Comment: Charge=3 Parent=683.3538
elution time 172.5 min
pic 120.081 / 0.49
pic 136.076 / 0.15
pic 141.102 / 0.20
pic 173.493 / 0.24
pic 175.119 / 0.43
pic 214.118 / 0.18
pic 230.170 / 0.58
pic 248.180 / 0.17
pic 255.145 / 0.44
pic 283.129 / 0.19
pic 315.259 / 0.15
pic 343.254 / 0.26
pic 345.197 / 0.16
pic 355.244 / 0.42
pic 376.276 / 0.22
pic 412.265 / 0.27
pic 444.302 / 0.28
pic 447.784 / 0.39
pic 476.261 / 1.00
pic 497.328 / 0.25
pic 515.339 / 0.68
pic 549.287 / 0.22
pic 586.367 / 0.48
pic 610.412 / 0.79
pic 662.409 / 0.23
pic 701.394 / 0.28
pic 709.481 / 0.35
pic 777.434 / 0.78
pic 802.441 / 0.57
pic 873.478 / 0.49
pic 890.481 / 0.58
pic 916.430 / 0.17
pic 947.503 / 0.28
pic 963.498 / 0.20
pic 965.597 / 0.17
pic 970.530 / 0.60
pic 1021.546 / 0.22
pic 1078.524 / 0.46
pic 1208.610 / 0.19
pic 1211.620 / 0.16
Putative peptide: [TMT6plex]-ITAFDADDPATDNALLR
Estimated confidence: very high, 99%
Lower-ranked matches: n/a
Molecular formula: C86[13C]4H143N22[15N]O31
Theoretical neutral mass: 2047.0425 Da
Error: -1.4 ppm
Matched intensity: 50%
Backbone bonds with an ion: 12 of 16
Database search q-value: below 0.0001
Residues the ladder does not order: A6-D7, N13-L16
Fragment matches: 175.12 [y1]; 586.37 [y5]; 701.39 [y6]; 802.44 [y7]; 873.48 [y8]; 970.53 [y9]; 343.25 [b1]; 444.30 [b2]; 515.34 [b3]; 662.41 [b4]; 777.43 [b5]; 963.50 [b7]; 1078.52 [b8]; 497.33 [b3-H2O]; 315.26 [a1]; 120.08 [imm. F]; 230.17 [tag ion]

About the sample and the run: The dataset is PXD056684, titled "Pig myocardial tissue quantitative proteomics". The material is from Sus scrofa domesticus. Recorded for this sample: strain: Large White; material: myocardial tissue. The digesting enzyme was trypsin. Precursors were fragmented using HCD; instrument: Orbitrap Fusion.